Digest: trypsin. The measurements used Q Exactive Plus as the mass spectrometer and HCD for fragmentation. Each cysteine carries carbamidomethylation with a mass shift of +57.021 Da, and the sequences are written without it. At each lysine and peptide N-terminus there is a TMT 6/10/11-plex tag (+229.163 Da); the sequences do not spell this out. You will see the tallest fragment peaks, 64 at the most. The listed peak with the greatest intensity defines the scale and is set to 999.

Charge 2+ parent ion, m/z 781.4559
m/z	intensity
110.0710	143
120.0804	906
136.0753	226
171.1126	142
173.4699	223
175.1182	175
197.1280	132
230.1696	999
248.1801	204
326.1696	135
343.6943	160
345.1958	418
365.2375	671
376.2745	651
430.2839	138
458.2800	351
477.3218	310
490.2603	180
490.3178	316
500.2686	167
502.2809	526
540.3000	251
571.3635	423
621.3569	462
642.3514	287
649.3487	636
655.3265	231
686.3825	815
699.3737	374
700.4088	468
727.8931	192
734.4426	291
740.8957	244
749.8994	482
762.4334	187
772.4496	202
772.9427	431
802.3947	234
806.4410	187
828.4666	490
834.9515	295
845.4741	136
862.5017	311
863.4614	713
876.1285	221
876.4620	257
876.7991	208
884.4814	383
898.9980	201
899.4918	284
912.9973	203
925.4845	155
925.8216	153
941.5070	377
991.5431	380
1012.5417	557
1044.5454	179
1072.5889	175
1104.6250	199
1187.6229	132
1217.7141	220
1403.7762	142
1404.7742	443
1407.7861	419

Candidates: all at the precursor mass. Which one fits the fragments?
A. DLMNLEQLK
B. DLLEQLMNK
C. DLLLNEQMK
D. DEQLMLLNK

Which one? B, DLLEQLMNK.

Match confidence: near certain
Matched peaks: 230.1696: tag ion; 345.1958: b1; 376.2745: y1; 430.2839: a2; 458.2800: b2; 490.3178: y2; 571.3635: b3; 621.3569: y3; 700.4088: b4; 734.4426: y4; 772.4496: parent-H2O++; 772.9427: parent-NH3++; 828.4666: b5; 845.4741: y5-NH3; 862.5017: y5; 991.5431: y6; 1072.5889: b7; 1104.6250: y7; 1217.7141: y8